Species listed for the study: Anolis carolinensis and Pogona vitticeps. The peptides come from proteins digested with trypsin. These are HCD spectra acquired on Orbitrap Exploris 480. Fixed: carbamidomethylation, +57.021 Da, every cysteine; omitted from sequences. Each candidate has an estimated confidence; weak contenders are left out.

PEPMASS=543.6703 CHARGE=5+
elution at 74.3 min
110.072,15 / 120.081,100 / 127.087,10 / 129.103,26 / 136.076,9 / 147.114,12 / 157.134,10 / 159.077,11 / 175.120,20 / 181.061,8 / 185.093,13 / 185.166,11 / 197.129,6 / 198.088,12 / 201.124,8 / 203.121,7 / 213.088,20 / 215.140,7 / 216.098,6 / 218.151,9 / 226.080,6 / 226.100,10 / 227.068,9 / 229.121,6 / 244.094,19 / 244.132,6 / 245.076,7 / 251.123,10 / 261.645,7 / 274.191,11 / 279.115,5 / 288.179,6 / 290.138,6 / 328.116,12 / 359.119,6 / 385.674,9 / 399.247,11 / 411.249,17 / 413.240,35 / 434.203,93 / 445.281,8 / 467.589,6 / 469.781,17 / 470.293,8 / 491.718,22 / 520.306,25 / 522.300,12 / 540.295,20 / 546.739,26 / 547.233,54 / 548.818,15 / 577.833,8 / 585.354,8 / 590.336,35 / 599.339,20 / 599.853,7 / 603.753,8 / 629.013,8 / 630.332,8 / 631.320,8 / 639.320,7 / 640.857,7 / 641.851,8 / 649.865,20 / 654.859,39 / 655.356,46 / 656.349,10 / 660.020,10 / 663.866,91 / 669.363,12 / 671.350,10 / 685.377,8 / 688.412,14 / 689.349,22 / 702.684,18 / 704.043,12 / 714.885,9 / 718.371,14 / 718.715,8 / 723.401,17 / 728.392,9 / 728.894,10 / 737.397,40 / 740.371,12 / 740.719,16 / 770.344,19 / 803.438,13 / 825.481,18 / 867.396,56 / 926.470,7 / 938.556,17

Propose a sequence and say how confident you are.
SFRILAHLTGTEFMQDPDDEHVR [high, 99%]

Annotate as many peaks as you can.
H immonium (110.072); F immonium (120.081); internal-TG (159.077); y1 (175.120); internal-DP-CO (185.093); internal-LT-H2O (197.129); internal-DP (213.088); internal-LT (215.140); internal-QD-CO (216.098); internal-DE-H2O (227.068); internal-QD (244.094); internal-DE (245.076); internal-FM-CO (251.123); y4-H2O^2 (261.645); y2 (274.191); internal-FM (279.115); internal-DPD (328.116); y6^2 (385.674); y3 (411.249); b7^2 (413.240); y7^2 (434.203); b8^2 (469.781); y8^2 (491.718); b9^2 (520.306); y4 (540.295); y9-H2O^2 (546.739); y9-NH3^2 (547.233); b10^2 (548.818); b11-H2O^2 (590.336); b11^2 (599.339); b12-H2O^2 (654.859); b12-NH3^2 (655.356); b12^2 (663.866); b6 (688.412); b13-H2O^2 (728.392); b13-NH3^2 (728.894); b13^2 (737.397); y6 (770.344); b7 (825.481); y7 (867.396); b8 (938.556)

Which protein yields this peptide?
PDZ and LIM domain protein 7 (PDLIM7, A0ABM5FKV2, Pogona vitticeps), residues 228 to 250.

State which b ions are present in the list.
b6, b7, b8, b9, b10, b11, b12 and b13.

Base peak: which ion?
m/z 120.081 is assigned as F immonium, that is, the immonium ion of phenylalanine.